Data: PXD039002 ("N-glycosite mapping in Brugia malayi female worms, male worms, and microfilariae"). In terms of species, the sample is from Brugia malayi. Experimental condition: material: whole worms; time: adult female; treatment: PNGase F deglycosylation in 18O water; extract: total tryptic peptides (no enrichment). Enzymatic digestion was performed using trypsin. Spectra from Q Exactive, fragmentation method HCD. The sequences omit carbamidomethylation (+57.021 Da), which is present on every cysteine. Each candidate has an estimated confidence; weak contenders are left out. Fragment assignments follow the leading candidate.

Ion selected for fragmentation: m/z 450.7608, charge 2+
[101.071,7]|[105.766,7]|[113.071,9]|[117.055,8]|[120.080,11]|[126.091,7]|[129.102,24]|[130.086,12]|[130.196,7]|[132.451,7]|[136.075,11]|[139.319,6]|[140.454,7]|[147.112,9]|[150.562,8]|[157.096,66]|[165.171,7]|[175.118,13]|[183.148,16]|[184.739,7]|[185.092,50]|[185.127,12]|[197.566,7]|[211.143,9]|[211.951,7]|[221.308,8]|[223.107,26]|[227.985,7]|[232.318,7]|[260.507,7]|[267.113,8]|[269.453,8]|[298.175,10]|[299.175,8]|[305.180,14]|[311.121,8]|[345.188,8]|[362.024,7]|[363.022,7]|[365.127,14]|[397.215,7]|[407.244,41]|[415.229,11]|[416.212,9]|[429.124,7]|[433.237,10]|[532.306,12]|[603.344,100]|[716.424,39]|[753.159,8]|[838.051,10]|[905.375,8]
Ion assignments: [(101.071, "imm(Q)"), (129.102, "y1-H2O"), (130.086, "y1-NH3"), (147.112, "y1"), (157.096, "a2"), (183.148, "internal-PI-CO"), (185.092, "b2"), (185.127, "internal-IA"), (211.143, "internal-PI"), (298.175, "b3"), (305.180, "y3"), (407.244, "y8 2+"), (415.229, "y4-H2O"), (416.212, "y4-NH3"), (433.237, "y4"), (532.306, "y5"), (603.344, "y6"), (716.424, "y7")]
Peptide matches:
- SPIAVQGTK (99%)
Elemental formula: C39H69N11O13; Share of listed intensity explained: 61%; Bond coverage: 7 of 8; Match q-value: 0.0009; From protein: Delta(3,5)-Delta(2,4)-dienoyl-CoA isomerase, mitochondrial (Bm6346, A0A1P6CEJ3); Location: 244-252; Protein's organism: Brugia malayi